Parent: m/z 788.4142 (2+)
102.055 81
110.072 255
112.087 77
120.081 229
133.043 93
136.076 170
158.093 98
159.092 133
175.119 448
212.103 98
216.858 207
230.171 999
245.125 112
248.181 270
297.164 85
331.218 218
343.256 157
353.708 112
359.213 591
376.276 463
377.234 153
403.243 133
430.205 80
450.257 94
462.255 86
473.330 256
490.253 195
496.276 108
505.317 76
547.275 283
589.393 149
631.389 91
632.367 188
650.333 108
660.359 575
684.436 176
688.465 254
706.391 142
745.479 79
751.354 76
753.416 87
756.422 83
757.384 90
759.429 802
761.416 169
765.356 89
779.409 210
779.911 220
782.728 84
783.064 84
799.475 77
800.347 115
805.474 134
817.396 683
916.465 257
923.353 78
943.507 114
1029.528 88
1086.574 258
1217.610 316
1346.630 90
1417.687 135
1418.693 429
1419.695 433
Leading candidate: (+229.16)-EMGIVPSWGGASR [firm]
PTMs: a TMT 6/10/11-plex tag on the N-terminus
Backbone bonds with an ion: 7 of 12
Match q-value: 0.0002
Species: Rattus norvegicus
Order not fixed by the main ion series: P6-S7, W8-S12
Identified fragments: 102.055 E immonium, 112.087 R-NH3 immonium, 158.093 y1-NH3, 159.092 W immonium, 175.119 y1, 230.171 tag ion, 245.125 y2-NH3, 331.218 a1, 359.213 b1, 430.205 y5-NH3, 462.255 a2, 490.253 b2, 547.275 b3, 632.367 a4, 660.359 b4, 759.429 b5, 779.409 prec-H2O 2+, 779.911 prec-H2O 2+ 13C, 817.396 y8, 916.465 y9, 943.507 b7, 1086.574 y11, 1217.610 y12

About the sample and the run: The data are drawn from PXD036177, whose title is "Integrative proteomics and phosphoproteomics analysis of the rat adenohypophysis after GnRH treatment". Sample origin: Rattus norvegicus. Sample conditions: material: adenohypophysis; multiplexed conditions: negative control and GnRH (gonadorelin) treated. Peptides were produced with trypsin as the protease. Spectra from Q Exactive HF, fragmentation method HCD.